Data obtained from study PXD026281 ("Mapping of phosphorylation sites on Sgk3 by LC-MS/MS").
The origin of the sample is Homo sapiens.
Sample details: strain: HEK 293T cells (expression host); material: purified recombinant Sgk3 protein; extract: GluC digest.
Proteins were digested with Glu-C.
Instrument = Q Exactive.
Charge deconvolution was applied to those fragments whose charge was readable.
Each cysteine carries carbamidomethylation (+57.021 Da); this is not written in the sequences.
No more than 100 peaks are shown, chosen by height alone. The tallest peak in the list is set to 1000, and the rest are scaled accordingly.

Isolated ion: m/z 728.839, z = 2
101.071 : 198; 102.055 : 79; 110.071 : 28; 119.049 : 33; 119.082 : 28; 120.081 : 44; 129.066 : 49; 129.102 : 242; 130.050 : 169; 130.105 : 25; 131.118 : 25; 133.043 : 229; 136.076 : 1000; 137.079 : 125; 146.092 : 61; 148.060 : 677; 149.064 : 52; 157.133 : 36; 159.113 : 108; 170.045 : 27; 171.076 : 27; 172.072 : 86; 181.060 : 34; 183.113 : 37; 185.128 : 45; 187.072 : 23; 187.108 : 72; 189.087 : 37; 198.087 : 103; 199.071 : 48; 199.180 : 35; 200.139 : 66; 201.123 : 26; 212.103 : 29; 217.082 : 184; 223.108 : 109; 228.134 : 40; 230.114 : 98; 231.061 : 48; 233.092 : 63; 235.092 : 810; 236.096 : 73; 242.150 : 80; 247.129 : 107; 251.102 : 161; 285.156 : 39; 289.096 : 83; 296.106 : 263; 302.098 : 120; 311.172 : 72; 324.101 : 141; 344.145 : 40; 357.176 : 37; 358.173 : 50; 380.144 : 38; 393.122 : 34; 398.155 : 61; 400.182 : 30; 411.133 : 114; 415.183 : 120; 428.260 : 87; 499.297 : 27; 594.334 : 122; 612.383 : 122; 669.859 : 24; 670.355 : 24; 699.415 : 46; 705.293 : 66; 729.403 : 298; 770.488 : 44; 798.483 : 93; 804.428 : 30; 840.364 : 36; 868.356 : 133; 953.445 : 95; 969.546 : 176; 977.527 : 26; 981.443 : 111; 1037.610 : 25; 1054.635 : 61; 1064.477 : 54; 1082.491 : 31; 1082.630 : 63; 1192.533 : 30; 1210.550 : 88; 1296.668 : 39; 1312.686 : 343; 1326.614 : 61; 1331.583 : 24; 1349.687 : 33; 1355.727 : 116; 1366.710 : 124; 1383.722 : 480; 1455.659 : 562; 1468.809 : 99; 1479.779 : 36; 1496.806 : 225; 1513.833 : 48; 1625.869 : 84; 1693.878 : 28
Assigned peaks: 148.060 = y1 +E | 247.129 = y2 +V | 705.293 = b5 | 868.356 = b6 +Y | 981.443 = b7 +L | 1082.491 = b8 +T | 1210.550 = b9 +Q | 130.050 = y1-H2O | 357.176 = y3-H2O | 198.087 = b2-H2O | 199.071 = b2-NH3 | 344.145 = b5-H2O 2+ | 1064.477 = b8-H2O | 1192.533 = b9-H2O | 840.364 = a6 | 953.445 = a7 | 101.071 = Imm-Q | 102.055 = Imm-E | 136.076 = Imm-Y | 137.079 = Imm-Y 13C | 149.064 = y1 13C
Peptide: NTRW(+31.99)DYLTQVE
Confidence: 0.85
Elemental formula: C63H93N17O23
Cleavages seen: 6 of 10
From protein: Calcyclin-binding protein (CACYBP, Q9HB71)
Residues whose order the peaks leave open: N1-D5